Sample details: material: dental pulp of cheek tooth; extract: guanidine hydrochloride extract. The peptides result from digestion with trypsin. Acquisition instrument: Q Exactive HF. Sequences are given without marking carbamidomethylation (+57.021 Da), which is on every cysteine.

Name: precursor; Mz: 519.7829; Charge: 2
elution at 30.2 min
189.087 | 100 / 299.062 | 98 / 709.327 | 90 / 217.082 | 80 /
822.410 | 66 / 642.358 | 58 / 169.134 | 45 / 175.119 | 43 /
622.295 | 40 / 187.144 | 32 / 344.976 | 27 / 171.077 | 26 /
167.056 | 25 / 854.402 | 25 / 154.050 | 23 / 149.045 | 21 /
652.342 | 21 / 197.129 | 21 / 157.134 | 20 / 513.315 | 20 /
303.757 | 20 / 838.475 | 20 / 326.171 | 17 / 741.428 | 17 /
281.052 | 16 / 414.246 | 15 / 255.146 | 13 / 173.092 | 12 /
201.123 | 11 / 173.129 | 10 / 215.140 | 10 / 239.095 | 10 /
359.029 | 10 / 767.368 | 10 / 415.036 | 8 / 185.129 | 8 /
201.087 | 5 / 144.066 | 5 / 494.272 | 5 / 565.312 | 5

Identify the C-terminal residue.
R = arginine.

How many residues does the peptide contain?
Number of residues: 10.

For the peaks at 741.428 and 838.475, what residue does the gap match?
A gap of 97.047 fits proline (P), residue mass 97.053.

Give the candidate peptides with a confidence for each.
AEPVEVAAPR
Estimated probability: 99%

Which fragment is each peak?
175.12 -> y1; 414.25 -> y4; 513.32 -> y5; 642.36 -> y6; 741.43 -> y7; 838.48 -> y8; 201.09 -> b2; 255.15 -> y2-NH3; 173.09 -> a2

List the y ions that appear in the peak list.
y1, y4, y5, y6, y7 and y8.

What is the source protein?
Poly [ADP-ribose] polymerase (PARP1, A0A3Q2HCI1), residues 487 to 496.

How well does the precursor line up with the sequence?
The mass error is +0.7 ppm, as the calculated m/z is 519.7826.

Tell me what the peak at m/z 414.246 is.
The ion observed at m/z 414.246 is y4. It represents the last 4 residues (AAPR), charge 1+.